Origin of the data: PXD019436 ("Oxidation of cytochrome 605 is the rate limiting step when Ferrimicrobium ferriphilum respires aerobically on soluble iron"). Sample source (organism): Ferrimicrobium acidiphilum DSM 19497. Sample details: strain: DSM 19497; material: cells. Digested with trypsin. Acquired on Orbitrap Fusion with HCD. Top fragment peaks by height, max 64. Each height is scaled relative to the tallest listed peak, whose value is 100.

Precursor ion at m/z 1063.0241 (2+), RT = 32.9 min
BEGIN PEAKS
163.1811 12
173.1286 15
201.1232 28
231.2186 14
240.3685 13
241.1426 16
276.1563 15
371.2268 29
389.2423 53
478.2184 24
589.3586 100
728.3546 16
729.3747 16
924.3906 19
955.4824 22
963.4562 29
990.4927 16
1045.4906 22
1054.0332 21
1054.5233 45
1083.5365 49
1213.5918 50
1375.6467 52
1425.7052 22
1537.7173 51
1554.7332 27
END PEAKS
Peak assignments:
y15-NH3: 1537.72
y11: 1083.54
b2: 201.12
y15: 1554.73
y4: 478.22
y9: 955.48
y14: 1425.71
y6: 728.35
a2: 173.13
What it could be:
  TVEQLEDNLGAGGLHLSKDE: 90%
Molecular formula: C89H145N25O35; Precursor mass error: +0.1 ppm; Explained intensity: 33%; Bond coverage: 7 of 19; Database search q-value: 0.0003; Precursor neutral mass: 2124.034 Da; Specificity: one end was not made by the enzyme; Order not fixed by the main ion series: T1-V2, E3-L5, D7-L9, G10-A11, G12-L14, H15-L16, S17-E20